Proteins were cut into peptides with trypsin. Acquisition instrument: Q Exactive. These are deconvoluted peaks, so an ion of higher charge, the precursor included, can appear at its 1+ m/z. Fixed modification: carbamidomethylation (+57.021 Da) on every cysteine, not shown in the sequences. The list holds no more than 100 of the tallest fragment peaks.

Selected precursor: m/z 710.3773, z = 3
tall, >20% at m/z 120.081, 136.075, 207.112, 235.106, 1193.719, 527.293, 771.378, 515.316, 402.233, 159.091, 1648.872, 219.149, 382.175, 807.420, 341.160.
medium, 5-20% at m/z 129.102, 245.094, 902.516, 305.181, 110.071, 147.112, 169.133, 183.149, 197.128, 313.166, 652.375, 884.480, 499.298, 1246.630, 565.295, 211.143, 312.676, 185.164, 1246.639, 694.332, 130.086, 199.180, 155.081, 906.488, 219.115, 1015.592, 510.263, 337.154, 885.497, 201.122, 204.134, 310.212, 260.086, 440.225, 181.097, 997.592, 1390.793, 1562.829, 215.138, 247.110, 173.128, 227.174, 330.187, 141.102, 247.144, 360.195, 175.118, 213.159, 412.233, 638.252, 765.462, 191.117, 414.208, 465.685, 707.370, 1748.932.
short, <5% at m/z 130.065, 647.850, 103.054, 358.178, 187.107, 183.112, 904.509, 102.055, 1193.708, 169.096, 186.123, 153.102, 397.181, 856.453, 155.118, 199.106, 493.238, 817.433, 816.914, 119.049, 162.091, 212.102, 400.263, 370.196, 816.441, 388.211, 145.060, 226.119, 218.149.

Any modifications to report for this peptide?
No, nothing to report.

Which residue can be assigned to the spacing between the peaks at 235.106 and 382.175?
The spacing of 147.069 matches phenylalanine (F), whose residue mass is 147.068.

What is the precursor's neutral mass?
Neutral mass: 2128.110 Da; formula: (m/z − 1.00728) × 3.

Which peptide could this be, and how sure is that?
#1 YAFVSGDFNLIHLHPLSAK, 0.99

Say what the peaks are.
{"y1+": 147.11, "y2+": 218.15, "y3+": 305.18, "y5+": 515.32, "y6+": 652.38, "y7+": 765.46, "y8+": 902.52, "y9+": 1015.59, "y15+": 1648.87, "b2+": 235.11, "b3+": 382.18, "y1-H2O+": 129.10, "y1-NH3+": 130.09, "y2-NH3+": 201.12, "y8-NH3+": 885.50, "y9-H2O+": 997.59, "y9-H2O++": 499.30, "a2+": 207.11, "int(SG)": 145.06, "int(VS-H2O)": 169.10, "int(PL-CO)": 183.15, "int(VS)": 187.11, "int(LI-CO)": 199.18, "int(PL)": 211.14, "int(FV-CO)": 219.15, "int(LI)": 227.17, "int(FV)": 247.14, "int(SGD)": 260.09, "immonium H": 110.07, "immonium F": 120.08, "immonium Y": 136.08}

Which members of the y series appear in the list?
y1, y2, y3, y5, y6, y7, y8, y9 and y15.

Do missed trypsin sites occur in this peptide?
There are none.